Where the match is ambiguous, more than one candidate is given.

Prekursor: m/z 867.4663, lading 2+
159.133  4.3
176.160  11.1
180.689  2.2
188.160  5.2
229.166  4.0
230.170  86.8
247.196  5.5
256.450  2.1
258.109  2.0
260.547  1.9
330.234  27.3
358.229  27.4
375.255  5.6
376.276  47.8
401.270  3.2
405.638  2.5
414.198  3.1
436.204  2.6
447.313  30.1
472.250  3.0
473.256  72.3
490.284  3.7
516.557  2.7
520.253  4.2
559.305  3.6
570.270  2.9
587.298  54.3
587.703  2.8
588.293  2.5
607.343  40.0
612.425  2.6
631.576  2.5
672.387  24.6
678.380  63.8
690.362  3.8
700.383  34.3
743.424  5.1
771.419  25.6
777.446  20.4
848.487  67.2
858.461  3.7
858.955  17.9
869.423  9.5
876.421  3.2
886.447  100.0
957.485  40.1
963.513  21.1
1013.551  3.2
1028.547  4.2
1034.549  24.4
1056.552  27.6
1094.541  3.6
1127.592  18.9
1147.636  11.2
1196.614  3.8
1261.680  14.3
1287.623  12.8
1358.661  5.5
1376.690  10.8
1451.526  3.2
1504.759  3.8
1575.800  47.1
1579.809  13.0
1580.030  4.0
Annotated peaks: cleaved tag = 230.170; ADA internal = 258.109; a1 = 330.234; b1 = 358.229; y1 = 376.276; DNIA internal = 414.198; y2 = 447.313; b2 = 473.256; a3 = 559.305; b3-NH3 = 570.270; b3 = 587.298; y3 = 607.343; a4 = 672.387; y4 = 678.380; b4 = 700.383; a5 = 743.424; b5 = 771.419; y5 = 777.446; y6 = 848.487; precursor-H2O++ = 858.461; precursor-NH3++ = 858.955; b6-NH3 = 869.423; b6 = 886.447; b7 = 957.485; y7 = 963.513; y8 = 1034.549; b8 = 1056.552; b9 = 1127.592; y9 = 1147.636; y10 = 1261.680; b10 = 1287.623; b11 = 1358.661
Possible peptides:
1) [+229.1629]-QDNIADAVAC[+57.0215]AK[+229.1629] 99%
Modifications: a TMT 6/10/11-plex tag on the N-terminus, carbamidomethylation on C10 and a TMT 6/10/11-plex tag on K12
Chemical formula: C67[13C]8H126N18[15N]2O24S
Mass error: -0.2 ppm
Backbone bonds with an ion: 11 of 11
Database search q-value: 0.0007
Order not fixed by the main ion series: none

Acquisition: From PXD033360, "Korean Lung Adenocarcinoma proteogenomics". Source organism: Homo sapiens. Sample conditions: material: lung tissue; clinical group: never-smoker lung adenocarcinoma without EGFR or ALK alteration; extract: tryptic peptides, high-pH reversed-phase fraction, global proteome; fraction: 7. The proteins had been digested by trypsin. For these measurements the instrument was Q Exactive and fragmentation was done by HCD.